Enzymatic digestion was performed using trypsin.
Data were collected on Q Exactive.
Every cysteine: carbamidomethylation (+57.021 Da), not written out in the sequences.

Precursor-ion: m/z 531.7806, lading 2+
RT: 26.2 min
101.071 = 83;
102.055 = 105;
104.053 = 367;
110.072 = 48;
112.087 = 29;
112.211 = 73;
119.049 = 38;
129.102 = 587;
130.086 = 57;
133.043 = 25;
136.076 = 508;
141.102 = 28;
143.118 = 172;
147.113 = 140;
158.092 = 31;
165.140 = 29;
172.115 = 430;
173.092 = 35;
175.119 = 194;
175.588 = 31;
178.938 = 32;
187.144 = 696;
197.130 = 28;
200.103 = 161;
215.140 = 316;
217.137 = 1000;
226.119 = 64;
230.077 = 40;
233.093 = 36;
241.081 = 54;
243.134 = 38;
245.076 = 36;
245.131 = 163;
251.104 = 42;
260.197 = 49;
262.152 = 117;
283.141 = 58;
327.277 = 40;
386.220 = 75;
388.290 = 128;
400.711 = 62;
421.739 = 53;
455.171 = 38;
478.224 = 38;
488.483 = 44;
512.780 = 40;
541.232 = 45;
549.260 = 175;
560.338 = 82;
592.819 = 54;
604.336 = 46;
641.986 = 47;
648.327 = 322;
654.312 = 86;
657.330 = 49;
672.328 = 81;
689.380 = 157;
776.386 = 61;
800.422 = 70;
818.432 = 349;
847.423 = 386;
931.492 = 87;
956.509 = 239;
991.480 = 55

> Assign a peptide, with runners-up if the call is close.
MLEEGDKLK
Reliability: 0.99

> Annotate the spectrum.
{"102.06": "Imm-E", "104.05": "Imm-M", "129.10": "y1-H2O", "130.09": "y1-NH3", "147.11": "y1", "217.14": "a2", "245.13": "b2", "260.20": "y2", "388.29": "y3", "400.71": "y7-H2O²⁺", "560.34": "y5", "689.38": "y6", "800.42": "y7-H2O", "818.43": "y7", "931.49": "y8"}

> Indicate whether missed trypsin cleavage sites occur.
1 (after K7).

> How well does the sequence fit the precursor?
Using the theoretical m/z of 531.7786, one obtains an error of +3.7 ppm.